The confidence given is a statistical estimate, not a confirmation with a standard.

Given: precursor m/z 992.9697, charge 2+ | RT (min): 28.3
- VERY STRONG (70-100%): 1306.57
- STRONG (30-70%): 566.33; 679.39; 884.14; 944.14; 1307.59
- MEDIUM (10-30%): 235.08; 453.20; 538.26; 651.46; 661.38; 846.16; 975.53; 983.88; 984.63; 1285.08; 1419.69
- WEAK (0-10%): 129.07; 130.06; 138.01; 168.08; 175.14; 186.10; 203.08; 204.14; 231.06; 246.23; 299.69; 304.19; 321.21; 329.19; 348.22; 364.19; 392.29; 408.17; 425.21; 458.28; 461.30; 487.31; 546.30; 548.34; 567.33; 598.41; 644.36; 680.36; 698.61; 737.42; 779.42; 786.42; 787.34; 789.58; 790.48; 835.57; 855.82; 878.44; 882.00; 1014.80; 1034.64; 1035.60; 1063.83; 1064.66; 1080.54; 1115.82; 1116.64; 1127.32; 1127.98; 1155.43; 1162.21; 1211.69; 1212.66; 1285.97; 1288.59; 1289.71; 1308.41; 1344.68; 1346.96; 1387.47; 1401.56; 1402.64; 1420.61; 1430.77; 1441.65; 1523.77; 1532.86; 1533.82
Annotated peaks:
321.21,y3
408.17,y4
779.42,y7
878.44,y8
1080.54,y10
1306.57,y12
1419.69,y13
1532.86,y14
835.57,y15++
884.14,y16++
453.20,b4
566.33,b5
679.39,b6
129.07,y1-H2O
304.19,y3-NH3
1288.59,y12-H2O
548.34,b5-H2O
661.38,b6-H2O
425.21,a4
538.26,a5
651.46,a6
975.53,y9-H2O or b9-NH3
983.88,precursor-H2O++
567.33,b5 iso1
680.36,b6 iso1
1289.71,y12-H2O iso1
1307.59,y12 iso1
1420.61,y13 iso1
1533.82,y14 iso1
Peptide call: MSPHLLPESDVNEQSSSK
Reliability: firm, 99%
Mods: none
Theoretical neutral mass: 1983.9208 Da
Explained intensity: 57%
Bonds covered: 10 of 17
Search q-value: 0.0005
Protein's organism: Mus musculus
Residues whose order the peaks leave open: M1-S2, P7-E8, S9-D10, N12-Q14, S16-K18

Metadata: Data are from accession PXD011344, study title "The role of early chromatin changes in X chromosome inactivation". Source species: Mus musculus. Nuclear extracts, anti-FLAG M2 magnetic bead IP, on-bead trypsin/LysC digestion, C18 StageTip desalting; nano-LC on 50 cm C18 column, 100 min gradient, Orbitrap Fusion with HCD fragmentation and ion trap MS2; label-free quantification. Recorded for this sample: strain: TX1072 female embryonic stem cell line or derived clone; material: embryonic stem cell nuclear extract; extract: anti-FLAG immunoprecipitation, on-bead digest. Peptides were generated by digestion with trypsin. Mass spectrometer: Orbitrap Fusion. Fragmentation method: HCD. The fragment scans are low resolution (about ±0.5 m/z).